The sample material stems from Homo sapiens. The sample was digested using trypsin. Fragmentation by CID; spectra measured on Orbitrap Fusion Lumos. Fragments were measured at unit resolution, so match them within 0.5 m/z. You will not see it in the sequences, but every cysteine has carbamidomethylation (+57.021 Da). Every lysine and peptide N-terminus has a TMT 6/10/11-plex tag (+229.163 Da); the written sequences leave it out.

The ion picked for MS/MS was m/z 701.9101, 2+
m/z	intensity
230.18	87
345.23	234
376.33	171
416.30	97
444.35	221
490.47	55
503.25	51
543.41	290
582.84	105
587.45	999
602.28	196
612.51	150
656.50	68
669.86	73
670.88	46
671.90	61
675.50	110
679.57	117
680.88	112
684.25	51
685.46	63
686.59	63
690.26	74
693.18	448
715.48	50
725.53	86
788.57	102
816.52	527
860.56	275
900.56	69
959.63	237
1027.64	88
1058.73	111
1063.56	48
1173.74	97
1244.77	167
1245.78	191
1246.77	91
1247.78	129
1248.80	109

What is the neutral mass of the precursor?
The neutral mass is 1401.806 Da, from (m/z − 1.00728) × 2.

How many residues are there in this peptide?
Number of residues: 8.

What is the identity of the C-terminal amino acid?
Lysine (K)

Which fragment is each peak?
376.33 [y1], 490.47 [y2], 587.45 [y3], 860.56 [y5], 959.63 [y6], 1058.73 [y7], 345.23 [b1], 444.35 [b2], 543.41 [b3], 816.52 [b5], 1027.64 [b7], 685.46 [b4-H2O], 416.30 [a2], 788.57 [a5], 693.18 [precursor-H2O(2+)]

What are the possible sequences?
  DVVCIPNK, probability 99%

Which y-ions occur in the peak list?
y1, y2, y3, y5, y6 and y7.

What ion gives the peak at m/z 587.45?
Assignment for m/z 587.45: y3, i.e. the last 3 residues (PNK), charge 1+.

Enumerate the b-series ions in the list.
b1, b2, b3, b5 and b7.

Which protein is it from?
Zinc finger protein 518B (ZNF518B, Q9C0D4), residues 287 to 294.